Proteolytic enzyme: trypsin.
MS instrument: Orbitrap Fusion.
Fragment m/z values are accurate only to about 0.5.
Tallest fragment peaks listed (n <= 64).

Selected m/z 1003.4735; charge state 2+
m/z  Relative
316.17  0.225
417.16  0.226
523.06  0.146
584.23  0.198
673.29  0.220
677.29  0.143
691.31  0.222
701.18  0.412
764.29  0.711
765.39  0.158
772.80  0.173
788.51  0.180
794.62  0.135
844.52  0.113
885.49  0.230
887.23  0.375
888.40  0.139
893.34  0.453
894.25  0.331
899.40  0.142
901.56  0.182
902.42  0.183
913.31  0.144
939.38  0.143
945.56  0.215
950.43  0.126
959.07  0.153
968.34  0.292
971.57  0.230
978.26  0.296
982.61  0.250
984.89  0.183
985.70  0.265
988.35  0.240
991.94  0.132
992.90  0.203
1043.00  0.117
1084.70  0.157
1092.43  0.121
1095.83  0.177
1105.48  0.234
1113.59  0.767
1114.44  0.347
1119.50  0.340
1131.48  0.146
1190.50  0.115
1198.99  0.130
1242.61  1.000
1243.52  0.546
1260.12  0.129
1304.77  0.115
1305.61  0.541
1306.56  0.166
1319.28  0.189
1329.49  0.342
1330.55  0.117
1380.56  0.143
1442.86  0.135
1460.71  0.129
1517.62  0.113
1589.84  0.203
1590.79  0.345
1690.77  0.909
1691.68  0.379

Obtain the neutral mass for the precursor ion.
That works out to 2004.932 Da: (m/z − 1.00728) × 2.

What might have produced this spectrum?
ELDMLVDAILESMETPEA (prob. 0.99)

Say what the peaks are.
mz,ion
1242.61,b11
1690.77,b15
1113.59,b10
764.29,y7
1243.52,b11 isotope
1305.61,y12
893.34,y8
701.18,b6
1691.68,b15 isotope
887.23,b8
1114.44,b10 isotope
1329.49,b12
1119.50,y10
894.25,y8 isotope
417.16,y4
316.17,y3
673.29,a6
1589.84,b14
584.23,b5-H2O
1306.56,y12 isotope
765.39,y7 isotope
677.29,y6
888.40,b8 isotope
1460.71,b13
1330.55,b12 isotope
1190.50,y11
1517.62,y14

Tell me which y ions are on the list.
y3, y4, y6, y7, y8, y10, y11, y12 and y14.